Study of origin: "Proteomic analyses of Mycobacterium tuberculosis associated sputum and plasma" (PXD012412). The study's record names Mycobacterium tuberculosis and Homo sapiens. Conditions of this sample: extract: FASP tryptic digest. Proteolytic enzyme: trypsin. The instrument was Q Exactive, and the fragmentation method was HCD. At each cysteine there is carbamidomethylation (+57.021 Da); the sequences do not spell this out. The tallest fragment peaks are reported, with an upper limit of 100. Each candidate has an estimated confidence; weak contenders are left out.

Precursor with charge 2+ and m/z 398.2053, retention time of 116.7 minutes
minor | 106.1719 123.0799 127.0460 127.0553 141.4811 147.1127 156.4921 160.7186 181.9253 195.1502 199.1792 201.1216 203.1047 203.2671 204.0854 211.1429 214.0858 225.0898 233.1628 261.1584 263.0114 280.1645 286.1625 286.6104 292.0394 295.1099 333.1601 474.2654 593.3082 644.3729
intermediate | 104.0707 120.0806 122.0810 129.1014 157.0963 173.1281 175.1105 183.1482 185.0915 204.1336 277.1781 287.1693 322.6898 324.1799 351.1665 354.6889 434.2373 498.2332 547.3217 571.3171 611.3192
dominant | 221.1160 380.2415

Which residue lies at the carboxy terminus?
Lysine [K].

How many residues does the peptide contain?
Residues: 7.

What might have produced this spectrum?
SPLFM[+15.9949]GK
Certainty: 99%

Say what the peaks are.
157.0963 = a(2), 547.3217 = y(5)-CH4SO, 498.2332 = y(4), 434.2373 = y(4)-CH4SO, 611.3192 = y(5), 287.1693 = y(3)-CH4SO, 204.1336 = y(2), 351.1665 = y(3), 129.1014 = y(1)-H2O, 354.6889 = y(6)++, 185.0915 = b(2), 322.6898 = y(6)-CH4SO++, 120.0806 = imm F, 644.3729 = y(6)-CH4SO, 333.1601 = y(3)-H2O, 147.1127 = y(1), 280.1645 = b(3)-H2O

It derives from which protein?
Alpha-1-antitrypsin (SERPINA1, P01009, Homo sapiens), residues 405 to 411.